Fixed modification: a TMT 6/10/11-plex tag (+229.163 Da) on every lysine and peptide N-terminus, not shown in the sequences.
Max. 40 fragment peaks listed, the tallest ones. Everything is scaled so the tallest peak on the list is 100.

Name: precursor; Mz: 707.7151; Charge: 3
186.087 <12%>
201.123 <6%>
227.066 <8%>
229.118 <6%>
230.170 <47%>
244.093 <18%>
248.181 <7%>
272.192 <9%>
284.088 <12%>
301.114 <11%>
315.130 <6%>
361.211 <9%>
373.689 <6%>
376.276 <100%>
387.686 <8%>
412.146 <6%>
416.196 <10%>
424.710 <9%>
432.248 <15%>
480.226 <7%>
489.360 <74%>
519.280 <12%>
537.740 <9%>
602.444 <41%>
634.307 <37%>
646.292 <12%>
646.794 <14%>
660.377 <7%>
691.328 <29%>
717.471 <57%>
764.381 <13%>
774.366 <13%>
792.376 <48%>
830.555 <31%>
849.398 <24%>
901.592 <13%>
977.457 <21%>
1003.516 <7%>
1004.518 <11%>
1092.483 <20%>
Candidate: MASDGTGQDQALDLLK [near certain, 99%]
PTMs: only the fixed ones; Formula: C84[13C]8H155N21[15N]2O31S; Calculated monoisotopic mass: 2120.1189 Da; Error: +2.1 ppm; Share of listed intensity explained: 82%; Bonds covered: 15 of 15; Protein's organism: Drosophila melanogaster; Residues the ladder does not order: none
Fragment assignments: 186.087 -> internal GQ | 201.123 -> internal LD-CO | 229.118 -> internal LD | 230.170 -> whole tag | 244.093 -> internal QD | 301.114 -> internal GQD | 315.130 -> internal DQA | 361.211 -> b1 | 376.276 -> y1 | 432.248 -> b2 | 489.360 -> y2 | 519.280 -> b3 | 602.444 -> y3 | 634.307 -> b4 | 691.328 -> b5 | 717.471 -> y4 | 764.381 -> a6 | 774.366 -> b6-H2O | 792.376 -> b6 | 830.555 -> y5 | 849.398 -> b7 | 901.592 -> y6 | 977.457 -> b8 | 1092.483 -> b9

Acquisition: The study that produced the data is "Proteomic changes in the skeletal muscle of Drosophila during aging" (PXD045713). organism=Drosophila melanogaster. Sample conditions: run type: fraction series; strain: w1118; material: thorax (skeletal muscle), male; mixed conditions: age 1 week and 8 weeks; fraction: 14. Digestion enzyme: trypsin. Data were collected with HCD fragmentation on Orbitrap Fusion.